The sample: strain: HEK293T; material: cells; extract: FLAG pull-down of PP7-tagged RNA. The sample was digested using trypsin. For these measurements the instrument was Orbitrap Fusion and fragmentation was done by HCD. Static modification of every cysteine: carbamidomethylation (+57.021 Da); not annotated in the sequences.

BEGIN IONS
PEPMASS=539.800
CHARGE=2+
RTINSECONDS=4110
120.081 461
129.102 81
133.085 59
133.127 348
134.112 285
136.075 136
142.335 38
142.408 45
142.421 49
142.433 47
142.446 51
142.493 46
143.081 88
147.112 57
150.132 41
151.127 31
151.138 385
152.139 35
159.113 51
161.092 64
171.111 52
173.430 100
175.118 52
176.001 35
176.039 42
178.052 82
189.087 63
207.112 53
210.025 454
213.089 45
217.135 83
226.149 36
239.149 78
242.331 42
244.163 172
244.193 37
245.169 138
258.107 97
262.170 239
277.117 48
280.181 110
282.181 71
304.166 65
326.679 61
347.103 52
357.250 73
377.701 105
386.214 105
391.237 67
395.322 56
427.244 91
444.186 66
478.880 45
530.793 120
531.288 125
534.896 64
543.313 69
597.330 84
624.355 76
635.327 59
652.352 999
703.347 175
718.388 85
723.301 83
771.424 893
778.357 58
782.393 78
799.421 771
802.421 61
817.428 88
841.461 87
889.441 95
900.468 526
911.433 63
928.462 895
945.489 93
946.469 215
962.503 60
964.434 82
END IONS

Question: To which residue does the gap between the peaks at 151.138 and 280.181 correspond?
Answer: The spacing of 129.043 matches glutamate (E), whose residue mass is 129.043.

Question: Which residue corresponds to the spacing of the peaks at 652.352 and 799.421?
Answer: Gap: 147.069 | Match: phenylalanine (F) | Residue mass: 147.068

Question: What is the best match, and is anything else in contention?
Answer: VR(+6.02)EFNFEK(+4.03) (confidence 0.98)

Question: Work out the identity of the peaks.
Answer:
151.14 → y1
280.18 → y2
427.24 → y3
391.24 → b3
652.35 → b5
326.68 → b5^2
799.42 → b6
928.46 → b7
133.13 → y1-H2O
134.11 → y1-NH3
262.17 → y2-H2O
962.50 → y7-NH3
245.17 → b2-NH3
635.33 → b5-NH3
782.39 → b6-NH3
911.43 → b7-NH3
624.36 → a5
771.42 → a6
900.47 → a7
530.79 → p-H2O^2
531.29 → p-NH3^2
277.12 → internal EF
120.08 → immonium F
152.14 → y1+i

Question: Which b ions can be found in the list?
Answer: b3, b5, b6 and b7.

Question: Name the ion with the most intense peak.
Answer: The peak at m/z 652.352 is the ion b5, which here means the first 5 residues (VREFN), charge 1+.

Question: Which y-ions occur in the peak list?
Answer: y1, y2 and y3.

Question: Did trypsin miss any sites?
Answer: Missed cleavages: none.